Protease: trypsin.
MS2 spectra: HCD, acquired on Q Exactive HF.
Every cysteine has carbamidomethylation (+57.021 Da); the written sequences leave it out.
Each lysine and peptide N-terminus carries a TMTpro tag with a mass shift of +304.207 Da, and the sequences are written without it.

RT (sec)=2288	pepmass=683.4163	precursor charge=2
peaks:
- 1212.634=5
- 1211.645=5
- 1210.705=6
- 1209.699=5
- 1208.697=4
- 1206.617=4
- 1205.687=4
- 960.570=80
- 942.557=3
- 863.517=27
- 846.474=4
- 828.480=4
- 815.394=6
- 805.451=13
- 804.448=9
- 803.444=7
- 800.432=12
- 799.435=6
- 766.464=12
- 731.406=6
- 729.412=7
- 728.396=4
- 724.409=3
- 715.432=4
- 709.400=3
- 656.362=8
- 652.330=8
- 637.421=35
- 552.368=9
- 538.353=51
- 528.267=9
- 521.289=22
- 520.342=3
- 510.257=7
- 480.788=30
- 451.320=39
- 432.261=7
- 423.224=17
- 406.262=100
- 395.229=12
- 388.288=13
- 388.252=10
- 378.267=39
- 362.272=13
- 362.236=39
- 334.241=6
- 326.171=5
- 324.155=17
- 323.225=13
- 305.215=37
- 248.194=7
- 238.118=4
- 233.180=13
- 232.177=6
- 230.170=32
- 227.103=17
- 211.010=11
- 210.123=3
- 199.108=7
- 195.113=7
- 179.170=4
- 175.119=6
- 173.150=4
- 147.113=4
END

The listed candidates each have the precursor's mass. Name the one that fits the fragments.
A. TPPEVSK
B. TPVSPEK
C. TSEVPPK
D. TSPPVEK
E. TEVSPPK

A
b and y ions with a match: 11 for A, 6 for B, 4 for C, 4 for D and 4 for E.

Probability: 0.99
Annotation: {"b1+": 406.26, "y6+": 960.57, "y2+": 538.35, "y1+": 451.32, "a1+": 378.27, "tag ion": 305.22, "y3+": 637.42, "y6++": 480.79, "y5+": 863.52, "PE internal": 227.10, "PPE internal": 324.16, "PPEV internal": 423.22, "y4+": 766.46, "y5++": 432.26, "PP internal": 195.11, "PPEVS internal": 510.26, "b4+": 729.41, "PE-CO internal": 199.11, "PEV internal": 326.17, "b5+": 828.48, "y6-H2O+": 942.56, "y2-H2O+": 520.34}